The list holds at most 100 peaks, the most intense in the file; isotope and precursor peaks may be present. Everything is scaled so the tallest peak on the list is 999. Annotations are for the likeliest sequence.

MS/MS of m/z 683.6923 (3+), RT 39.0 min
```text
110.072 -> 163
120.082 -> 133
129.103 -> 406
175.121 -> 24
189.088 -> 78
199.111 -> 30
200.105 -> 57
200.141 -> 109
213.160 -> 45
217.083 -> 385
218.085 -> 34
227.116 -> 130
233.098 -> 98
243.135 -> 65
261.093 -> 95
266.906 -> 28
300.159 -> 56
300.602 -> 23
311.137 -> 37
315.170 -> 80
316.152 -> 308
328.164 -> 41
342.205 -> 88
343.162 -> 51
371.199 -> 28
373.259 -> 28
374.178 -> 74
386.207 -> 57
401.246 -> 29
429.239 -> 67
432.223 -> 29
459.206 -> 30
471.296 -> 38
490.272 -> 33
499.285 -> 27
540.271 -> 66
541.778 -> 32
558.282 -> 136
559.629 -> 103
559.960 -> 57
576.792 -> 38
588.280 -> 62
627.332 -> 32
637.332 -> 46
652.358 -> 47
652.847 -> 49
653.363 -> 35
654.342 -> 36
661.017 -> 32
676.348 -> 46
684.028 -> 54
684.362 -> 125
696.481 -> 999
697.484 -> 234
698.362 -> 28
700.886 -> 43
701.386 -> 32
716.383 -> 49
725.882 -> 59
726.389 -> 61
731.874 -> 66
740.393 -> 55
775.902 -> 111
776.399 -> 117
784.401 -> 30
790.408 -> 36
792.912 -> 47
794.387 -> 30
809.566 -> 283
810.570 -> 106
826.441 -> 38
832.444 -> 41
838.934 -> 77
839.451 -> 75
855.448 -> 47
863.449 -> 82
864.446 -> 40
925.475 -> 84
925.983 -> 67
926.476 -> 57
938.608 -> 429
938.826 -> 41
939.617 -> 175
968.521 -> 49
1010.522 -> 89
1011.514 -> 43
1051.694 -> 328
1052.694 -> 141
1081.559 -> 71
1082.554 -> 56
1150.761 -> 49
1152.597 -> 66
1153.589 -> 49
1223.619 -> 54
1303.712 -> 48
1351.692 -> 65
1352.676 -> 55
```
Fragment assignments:
110.072 → imm. H
120.082 → imm. F
227.116 → y2
776.399 → y15++ iso1
775.902 → y15++
200.141 → b2
1010.522 → y8
925.475 → y18++
863.449 → y7
315.170 → b3
374.178 → y3
1081.559 → y9
925.983 → y18++ iso1
1152.597 → y10
731.874 → y14-NH3++
1351.692 → y13
588.280 → y5
200.105 → internal GAA
386.207 → b4
300.159 → internal DAI
1082.554 → y9 iso1
740.393 → y14++
1223.619 → y11
716.383 → y6
968.521 → b11
676.348 → y13++
328.164 → internal AQGA
832.444 → y16++
864.446 → y7 iso1
471.296 → a5
576.792 → y10++
826.441 → b9
490.272 → internal FKDV
432.223 → y7++
698.362 → y6-H2O
371.199 → internal DAIA
499.285 → b5
Peptide call: AKDAIAQGAAAAFFKDVFHA
Probability correct: 99%
Modifications: none | Calculated mass: 2048.0480 Da | Error: +3.5 ppm | Matched intensity: 28% | Protein: Anthranilate phosphoribosyltransferase (trpD, A0A4P6HNZ5)
Another precursor seems to contribute: SEVLEIPIIVVR [z=2] - y1 175.121, b2 217.083, b3 316.152, y3 373.259, b4 429.239, b5 558.282, y6 696.481, y7 809.566, y8 938.608, y9 1051.694, y10 1150.761

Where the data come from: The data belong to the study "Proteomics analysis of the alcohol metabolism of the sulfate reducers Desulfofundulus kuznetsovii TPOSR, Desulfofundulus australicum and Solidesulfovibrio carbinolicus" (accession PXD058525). Conditions of this sample: material: cells; genotype: wild type; treatment: electron donor: ethanol; dose: 20 mM; medium: sulfate basal medium with cobalt and vitamin B12; time: mid-exponential phase. The digestion used trypsin. Mass spectrometer: Orbitrap Exploris 480. Fragmentation method: HCD.